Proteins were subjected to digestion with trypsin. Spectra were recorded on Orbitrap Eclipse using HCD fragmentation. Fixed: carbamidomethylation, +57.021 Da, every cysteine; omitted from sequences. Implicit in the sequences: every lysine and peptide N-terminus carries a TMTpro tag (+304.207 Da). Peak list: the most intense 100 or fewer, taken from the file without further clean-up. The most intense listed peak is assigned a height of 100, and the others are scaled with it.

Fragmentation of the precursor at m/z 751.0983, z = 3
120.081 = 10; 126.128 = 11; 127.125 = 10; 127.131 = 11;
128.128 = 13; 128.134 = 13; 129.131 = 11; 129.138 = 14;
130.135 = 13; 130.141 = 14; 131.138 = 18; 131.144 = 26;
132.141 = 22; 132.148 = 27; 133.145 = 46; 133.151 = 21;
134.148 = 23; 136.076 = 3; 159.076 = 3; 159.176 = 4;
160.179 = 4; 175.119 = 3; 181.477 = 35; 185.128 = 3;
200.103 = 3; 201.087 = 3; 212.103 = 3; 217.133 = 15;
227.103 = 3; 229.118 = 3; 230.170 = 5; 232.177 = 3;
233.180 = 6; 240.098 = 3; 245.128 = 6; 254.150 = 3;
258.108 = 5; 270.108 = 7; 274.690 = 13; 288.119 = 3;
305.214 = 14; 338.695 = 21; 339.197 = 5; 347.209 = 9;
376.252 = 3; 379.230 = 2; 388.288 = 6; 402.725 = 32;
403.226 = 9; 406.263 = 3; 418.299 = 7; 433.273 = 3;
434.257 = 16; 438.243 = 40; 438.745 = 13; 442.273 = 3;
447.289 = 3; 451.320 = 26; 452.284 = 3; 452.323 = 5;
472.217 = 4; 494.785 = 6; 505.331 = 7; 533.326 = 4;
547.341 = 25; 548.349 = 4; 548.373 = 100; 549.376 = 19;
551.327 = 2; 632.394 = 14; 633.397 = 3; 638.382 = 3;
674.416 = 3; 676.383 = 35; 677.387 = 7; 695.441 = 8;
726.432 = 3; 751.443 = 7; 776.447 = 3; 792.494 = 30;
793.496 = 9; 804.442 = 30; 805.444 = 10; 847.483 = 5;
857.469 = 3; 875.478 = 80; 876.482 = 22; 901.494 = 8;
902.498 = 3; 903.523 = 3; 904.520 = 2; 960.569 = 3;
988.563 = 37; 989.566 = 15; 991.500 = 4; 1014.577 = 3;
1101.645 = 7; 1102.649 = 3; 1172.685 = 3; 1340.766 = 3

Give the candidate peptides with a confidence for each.
ELEQALLASAEPFPK
Estimated confidence: 0.99

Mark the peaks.
- 548.373: y2
- 875.478: b5
- 133.145: reporter ion
- 988.563: b6
- 676.383: b3
- 804.442: b4
- 792.494: y4
- 132.148: reporter ion
- 451.320: y1
- 131.144: reporter ion
- 547.341: b2
- 134.148: reporter ion
- 132.141: reporter ion
- 876.482: b5 iso1
- 133.151: reporter ion
- 549.376: y2 iso1
- 131.138: reporter ion
- 434.257: b1
- 217.133: int. PF-CO
- 989.566: b6 iso1
- 305.214: cleaved tag
- 130.141: reporter ion
- 129.138: reporter ion
- 274.690: y2++
- 130.135: reporter ion
- 128.128: reporter ion
- 128.134: reporter ion
- 127.131: reporter ion
- 126.128: reporter ion
- 129.131: reporter ion
- 127.125: reporter ion
- 805.444: b4 iso1
- 120.081: imm(F)
- 793.496: y4 iso1
- 695.441: y3
- 1101.645: b7
- 270.108: int. SAE-H2O
- 677.387: b3 iso1
- 245.128: int. PF
- 258.108: int. EQ
- 847.483: a5
- 452.323: y1 iso1
- 548.349: b2 iso1
- 185.128: int. AL
- 960.569: a6
- 903.523: y5-H2O
- 240.098: int. EQ-H2O
- 159.076: int. AS
- 1102.649: b7 iso1
- 776.447: a4
- 201.087: int. AE
- 227.103: int. EP
- 200.103: int. QA
- 1172.685: b8
- 406.263: a1
- 288.119: int. SAE
- 857.469: b5-H2O
- 904.520: y5-H2O iso1